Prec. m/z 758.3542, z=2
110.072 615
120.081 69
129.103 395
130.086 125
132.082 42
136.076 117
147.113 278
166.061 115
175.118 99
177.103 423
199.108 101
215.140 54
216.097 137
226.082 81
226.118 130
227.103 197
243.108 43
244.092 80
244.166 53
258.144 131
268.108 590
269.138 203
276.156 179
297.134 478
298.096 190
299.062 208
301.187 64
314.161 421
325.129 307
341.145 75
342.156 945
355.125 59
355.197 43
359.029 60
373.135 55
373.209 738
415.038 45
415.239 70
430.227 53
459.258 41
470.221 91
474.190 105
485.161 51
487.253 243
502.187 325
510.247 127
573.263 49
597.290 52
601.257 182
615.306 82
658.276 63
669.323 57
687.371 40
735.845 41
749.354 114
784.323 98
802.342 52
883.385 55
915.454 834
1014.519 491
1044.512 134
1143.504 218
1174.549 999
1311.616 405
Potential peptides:
#1 (cam)-FHC(cam)VGGSVQNPEK, probability 75%
#2 FH(cam)C(cam)VGGSVQNPEK, probability 15%
From protein: Neuroendocrine convertase 2 (Pcsk2, P21661) | Location: 465-477 | Organism: Mus musculus
Peak labels under the best match:
m/z 110.072: Imm-H
m/z 120.081: Imm-F
m/z 129.103: y(1)-18
m/z 130.086: y(1)-17
m/z 147.113: y(1)
m/z 177.103: a(1)
m/z 199.108: internal PE-28
m/z 227.103: internal PE
m/z 243.108: internal QN
m/z 258.144: y(2)-18
m/z 276.156: y(2)
m/z 298.096: internal HC(cam)
m/z 314.161: a(2)
m/z 341.145: internal NPE
m/z 342.156: b(2)
m/z 355.197: y(3)-18
m/z 373.209: y(3)
m/z 470.221: y(4)-17
m/z 474.190: a(3)
m/z 487.253: y(4)
m/z 502.187: b(3)
m/z 573.263: a(4)
m/z 601.257: b(4)
m/z 615.306: y(5)
m/z 658.276: b(5)
m/z 749.354: precursor-18^2
m/z 784.323: b(7)-18
m/z 802.342: b(7)
m/z 883.385: b(8)-18
m/z 915.454: y(9)
m/z 1014.519: y(10)
m/z 1143.504: b(10)
m/z 1174.549: y(11)
m/z 1311.616: y(12)

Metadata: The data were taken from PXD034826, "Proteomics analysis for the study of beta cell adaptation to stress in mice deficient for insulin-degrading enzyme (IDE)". Material from Mus musculus was analysed. Conditions of this sample: strain: NOD; material: pancreatic islets. The peptides result from digestion with trypsin. The data come from timsTOF. Fragment peaks have been charge-reduced to 1+ wherever their charge could be determined.